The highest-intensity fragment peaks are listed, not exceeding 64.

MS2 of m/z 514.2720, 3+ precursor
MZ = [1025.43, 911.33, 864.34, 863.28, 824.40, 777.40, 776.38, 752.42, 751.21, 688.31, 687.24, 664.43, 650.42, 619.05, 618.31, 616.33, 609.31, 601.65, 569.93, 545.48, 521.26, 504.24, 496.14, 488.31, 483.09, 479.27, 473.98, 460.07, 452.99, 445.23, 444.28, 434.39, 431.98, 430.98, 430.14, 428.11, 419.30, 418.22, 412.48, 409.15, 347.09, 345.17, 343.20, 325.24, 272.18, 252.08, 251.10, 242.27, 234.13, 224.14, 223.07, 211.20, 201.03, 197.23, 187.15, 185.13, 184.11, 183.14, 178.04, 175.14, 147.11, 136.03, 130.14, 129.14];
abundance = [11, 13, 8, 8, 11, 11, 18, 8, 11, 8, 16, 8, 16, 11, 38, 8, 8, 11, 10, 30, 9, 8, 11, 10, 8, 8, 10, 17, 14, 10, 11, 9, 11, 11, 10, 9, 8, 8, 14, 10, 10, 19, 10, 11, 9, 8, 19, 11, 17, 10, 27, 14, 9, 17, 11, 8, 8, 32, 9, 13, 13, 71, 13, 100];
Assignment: unassigned
Measured neutral mass: 1539.794 Da

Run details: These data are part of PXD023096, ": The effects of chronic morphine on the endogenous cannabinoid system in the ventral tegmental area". Taxon: Rattus norvegicus. Sample conditions: strain: Sprague Dawley; material: ventral tegmental area tissue; extract: RIPA lysate, SDS-PAGE in-gel trypsin digest. Mass spectrometer: Orbitrap Fusion Lumos. Expect fragment mass errors of up to 0.5 m/z.